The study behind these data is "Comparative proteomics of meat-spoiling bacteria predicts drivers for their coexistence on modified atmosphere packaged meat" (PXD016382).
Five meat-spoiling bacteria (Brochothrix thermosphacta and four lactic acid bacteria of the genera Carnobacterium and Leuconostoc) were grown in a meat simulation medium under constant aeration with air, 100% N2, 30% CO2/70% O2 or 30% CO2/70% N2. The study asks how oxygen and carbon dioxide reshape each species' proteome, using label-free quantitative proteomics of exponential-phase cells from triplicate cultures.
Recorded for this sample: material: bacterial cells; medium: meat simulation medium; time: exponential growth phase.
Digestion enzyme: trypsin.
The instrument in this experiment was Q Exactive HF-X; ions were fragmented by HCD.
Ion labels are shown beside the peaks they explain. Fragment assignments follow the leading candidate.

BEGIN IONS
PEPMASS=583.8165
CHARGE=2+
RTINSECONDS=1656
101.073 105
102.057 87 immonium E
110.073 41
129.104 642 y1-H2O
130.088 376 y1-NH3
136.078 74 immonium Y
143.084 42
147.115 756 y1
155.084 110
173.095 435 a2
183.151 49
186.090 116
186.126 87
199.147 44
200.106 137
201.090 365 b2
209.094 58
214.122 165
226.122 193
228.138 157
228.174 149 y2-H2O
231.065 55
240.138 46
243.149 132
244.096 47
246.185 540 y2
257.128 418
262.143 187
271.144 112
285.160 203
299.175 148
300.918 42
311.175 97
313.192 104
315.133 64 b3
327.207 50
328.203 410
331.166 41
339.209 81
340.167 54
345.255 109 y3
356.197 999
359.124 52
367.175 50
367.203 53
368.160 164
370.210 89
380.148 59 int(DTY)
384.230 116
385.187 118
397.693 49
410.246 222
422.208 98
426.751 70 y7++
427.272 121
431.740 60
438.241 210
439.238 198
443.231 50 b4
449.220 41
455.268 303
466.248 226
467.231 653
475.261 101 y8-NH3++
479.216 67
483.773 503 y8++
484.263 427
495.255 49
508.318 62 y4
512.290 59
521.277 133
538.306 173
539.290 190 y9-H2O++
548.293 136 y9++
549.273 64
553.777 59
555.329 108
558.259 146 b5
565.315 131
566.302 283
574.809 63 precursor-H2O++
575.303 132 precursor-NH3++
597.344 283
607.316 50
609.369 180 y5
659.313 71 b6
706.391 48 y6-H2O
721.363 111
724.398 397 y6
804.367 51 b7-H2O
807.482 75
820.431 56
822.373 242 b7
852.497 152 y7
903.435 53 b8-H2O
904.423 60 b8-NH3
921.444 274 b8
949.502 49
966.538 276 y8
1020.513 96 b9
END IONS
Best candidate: AENKDTYVVK
Chance of being right: 99%
Chemical formula: C51H83N13O18
Calculated monoisotopic mass: 1165.5979 Da
Precursor mass error: +17.6 ppm
Bond coverage: 9 of 9
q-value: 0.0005
Organism: Brochothrix thermosphacta
Stretches of unproven order: none